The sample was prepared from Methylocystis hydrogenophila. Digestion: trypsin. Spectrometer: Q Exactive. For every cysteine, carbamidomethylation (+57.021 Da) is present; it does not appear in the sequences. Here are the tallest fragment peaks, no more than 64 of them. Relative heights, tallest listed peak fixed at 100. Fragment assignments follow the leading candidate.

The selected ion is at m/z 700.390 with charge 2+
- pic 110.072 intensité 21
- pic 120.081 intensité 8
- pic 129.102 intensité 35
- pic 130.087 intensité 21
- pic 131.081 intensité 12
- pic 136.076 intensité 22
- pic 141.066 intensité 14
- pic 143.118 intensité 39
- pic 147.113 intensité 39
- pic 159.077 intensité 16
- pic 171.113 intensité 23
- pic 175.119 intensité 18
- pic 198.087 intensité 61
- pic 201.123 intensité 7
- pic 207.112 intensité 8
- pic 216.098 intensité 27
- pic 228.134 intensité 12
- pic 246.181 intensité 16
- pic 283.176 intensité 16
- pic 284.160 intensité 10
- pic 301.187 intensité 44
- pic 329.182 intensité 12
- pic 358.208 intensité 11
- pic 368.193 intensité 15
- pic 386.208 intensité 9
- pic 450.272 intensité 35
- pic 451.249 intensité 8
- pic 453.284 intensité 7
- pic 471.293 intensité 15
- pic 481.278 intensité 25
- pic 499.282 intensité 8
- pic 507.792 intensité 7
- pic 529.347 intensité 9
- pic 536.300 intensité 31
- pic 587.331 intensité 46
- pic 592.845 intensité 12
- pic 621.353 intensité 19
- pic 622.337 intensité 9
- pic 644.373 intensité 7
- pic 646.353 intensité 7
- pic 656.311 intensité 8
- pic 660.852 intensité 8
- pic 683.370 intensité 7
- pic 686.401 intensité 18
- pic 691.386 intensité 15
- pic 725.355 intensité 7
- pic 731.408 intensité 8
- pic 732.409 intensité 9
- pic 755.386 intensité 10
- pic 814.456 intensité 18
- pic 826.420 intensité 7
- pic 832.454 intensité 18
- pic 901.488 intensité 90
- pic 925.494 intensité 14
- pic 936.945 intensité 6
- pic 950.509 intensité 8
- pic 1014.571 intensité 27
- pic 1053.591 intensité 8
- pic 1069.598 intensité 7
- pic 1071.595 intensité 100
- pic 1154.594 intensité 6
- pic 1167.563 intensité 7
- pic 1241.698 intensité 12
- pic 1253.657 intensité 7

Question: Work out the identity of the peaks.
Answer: 147.11 -> y1; 246.18 -> y2; 450.27 -> y4; 587.33 -> y5; 686.40 -> y6; 814.46 -> y7; 901.49 -> y8; 451.25 -> y8^2; 1014.57 -> y9; 507.79 -> y9^2; 1071.60 -> y10; 536.30 -> y10^2; 592.85 -> y11^2; 1241.70 -> y12; 621.35 -> y12^2; 159.08 -> b2; 216.10 -> b3; 329.18 -> b4; 386.21 -> b5; 499.28 -> b6; 950.51 -> b10; 1154.59 -> b12; 1253.66 -> b13; 129.10 -> y1-18; 130.09 -> y1-17; 1053.59 -> y10-18; 141.07 -> b2-18; 198.09 -> b3-18; 368.19 -> b5-18; 481.28 -> b6-18; 131.08 -> a2; 301.19 -> a4; 358.21 -> a5; 471.29 -> a6; 691.39 -> parent-18^2; 143.12 -> internal GL-28; 171.11 -> internal GL; 201.12 -> internal LS; 228.13 -> internal QV; 110.07 -> immonium H; 120.08 -> immonium F

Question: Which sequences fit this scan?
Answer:
1. GTGLGLSQVHGFVK | 99%

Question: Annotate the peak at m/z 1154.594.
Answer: The identity of the m/z 1154.594 peak is b12: the first 12 residues (GTGLGLSQVHGF), charge 1+.